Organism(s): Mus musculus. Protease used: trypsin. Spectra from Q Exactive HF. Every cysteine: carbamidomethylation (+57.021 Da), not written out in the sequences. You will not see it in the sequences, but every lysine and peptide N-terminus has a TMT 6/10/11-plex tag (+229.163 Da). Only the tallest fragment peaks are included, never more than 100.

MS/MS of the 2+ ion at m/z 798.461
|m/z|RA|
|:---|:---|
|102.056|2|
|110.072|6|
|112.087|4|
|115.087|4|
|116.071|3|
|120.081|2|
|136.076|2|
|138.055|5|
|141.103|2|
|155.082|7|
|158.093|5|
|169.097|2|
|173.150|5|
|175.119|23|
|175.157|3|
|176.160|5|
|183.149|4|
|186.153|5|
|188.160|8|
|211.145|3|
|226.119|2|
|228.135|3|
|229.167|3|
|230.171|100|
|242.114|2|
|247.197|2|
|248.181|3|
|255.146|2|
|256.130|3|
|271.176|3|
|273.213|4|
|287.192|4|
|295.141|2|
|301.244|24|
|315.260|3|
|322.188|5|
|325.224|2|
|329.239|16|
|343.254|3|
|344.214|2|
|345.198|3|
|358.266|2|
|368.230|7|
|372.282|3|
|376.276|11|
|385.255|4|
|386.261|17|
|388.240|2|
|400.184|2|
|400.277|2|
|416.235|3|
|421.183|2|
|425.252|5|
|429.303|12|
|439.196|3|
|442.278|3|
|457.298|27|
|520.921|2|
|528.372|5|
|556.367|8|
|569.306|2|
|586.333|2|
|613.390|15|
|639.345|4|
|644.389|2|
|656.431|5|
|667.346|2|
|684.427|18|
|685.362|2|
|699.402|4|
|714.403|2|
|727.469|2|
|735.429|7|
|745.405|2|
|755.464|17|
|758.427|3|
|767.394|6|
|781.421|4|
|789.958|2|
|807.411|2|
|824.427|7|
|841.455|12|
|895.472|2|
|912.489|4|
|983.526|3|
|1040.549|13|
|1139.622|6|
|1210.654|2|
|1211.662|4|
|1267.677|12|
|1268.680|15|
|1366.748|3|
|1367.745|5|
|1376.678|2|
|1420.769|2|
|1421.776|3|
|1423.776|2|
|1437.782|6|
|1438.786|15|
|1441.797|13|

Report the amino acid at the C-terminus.
Arginine (R)

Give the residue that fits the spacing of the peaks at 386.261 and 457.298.
Gap 71.037: alanine (A), residue mass 71.037.

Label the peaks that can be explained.
175.119 y1, 385.255 y3, 442.278 y4, 586.333 y6, 841.455 y9, 912.489 y10, 983.526 y11, 1040.549 y12, 1139.622 y13, 1210.654 y14, 1267.677 y15, 329.239 b1, 386.261 b2, 457.298 b3, 556.367 b4, 613.390 b5, 684.427 b6, 755.464 b7, 1211.662 b13, 158.093 y1-NH3, 271.176 y2-NH3, 368.230 y3-NH3, 425.252 y4-NH3, 569.306 y6-NH3, 824.427 y9-NH3, 895.472 y10-NH3, 301.244 a1, 358.266 a2, 429.303 a3, 528.372 a4, 656.431 a6, 727.469 a7, 141.103 int. AP-CO, 155.082 int. PG, 169.097 int. AP, 183.149 int. PL-CO, 211.145 int. PL, 226.119 int. APG, 228.135 int. GAV, 242.114 int. SGP, 256.130 int. PGT, 400.184 int. PGTGS, 112.087 immonium R-NH3, 230.171 cleaved tag, 1268.680 y15 iso1

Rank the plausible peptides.
1) VGAVGAAPGTGSGPLR [firm, 99%]